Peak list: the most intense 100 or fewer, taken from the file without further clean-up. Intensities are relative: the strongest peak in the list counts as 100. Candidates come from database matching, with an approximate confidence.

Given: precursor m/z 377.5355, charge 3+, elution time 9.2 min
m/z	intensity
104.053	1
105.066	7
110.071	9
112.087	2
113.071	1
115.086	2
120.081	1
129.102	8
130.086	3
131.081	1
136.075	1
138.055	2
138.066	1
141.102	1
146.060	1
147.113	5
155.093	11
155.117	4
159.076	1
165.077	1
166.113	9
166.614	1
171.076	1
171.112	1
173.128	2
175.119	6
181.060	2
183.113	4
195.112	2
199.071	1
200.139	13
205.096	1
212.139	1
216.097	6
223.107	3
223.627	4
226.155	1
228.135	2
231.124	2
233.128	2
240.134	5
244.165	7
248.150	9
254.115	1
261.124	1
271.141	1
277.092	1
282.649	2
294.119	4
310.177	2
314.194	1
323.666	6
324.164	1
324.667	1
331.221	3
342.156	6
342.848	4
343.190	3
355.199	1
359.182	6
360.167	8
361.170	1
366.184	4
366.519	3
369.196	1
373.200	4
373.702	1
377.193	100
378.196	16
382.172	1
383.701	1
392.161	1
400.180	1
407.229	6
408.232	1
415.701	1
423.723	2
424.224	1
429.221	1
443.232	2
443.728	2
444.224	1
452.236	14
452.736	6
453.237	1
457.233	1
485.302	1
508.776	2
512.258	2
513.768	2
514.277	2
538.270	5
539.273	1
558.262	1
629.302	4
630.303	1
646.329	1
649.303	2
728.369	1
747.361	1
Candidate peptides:
1. NLGTVAEDRR (confidence 99%)
Modifications: none
Chemical formula: C45H79N17O17
Theoretical neutral mass: 1129.5840 Da
Precursor error: +0.6 ppm
Share of listed intensity explained: 23%
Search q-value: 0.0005
Annotated peaks: 112.087 [immonium R-NH3], 166.113 [y2++], 166.614 [y2++ 13C], 175.119 [y1], 200.139 [a2], 223.627 [y3++], 228.135 [b2], 314.194 [y2-NH3], 323.666 [y5++], 331.221 [y2], 373.200 [y6++], 373.702 [y6++ 13C], 423.723 [y7++], 424.224 [y7++ 13C], 429.221 [y3-NH3], 443.232 [y8-H2O++], 443.728 [y8-NH3++], 452.236 [y8++], 452.736 [y8++ 13C], 453.237 [y8++ 13C2], 508.776 [y9++], 558.262 [y4-NH3], 629.302 [y5-NH3], 630.303 [y5-NH3 13C], 646.329 [y5], 728.369 [y6-NH3]

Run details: The protease used was trypsin. Spectra from Orbitrap Exploris 480.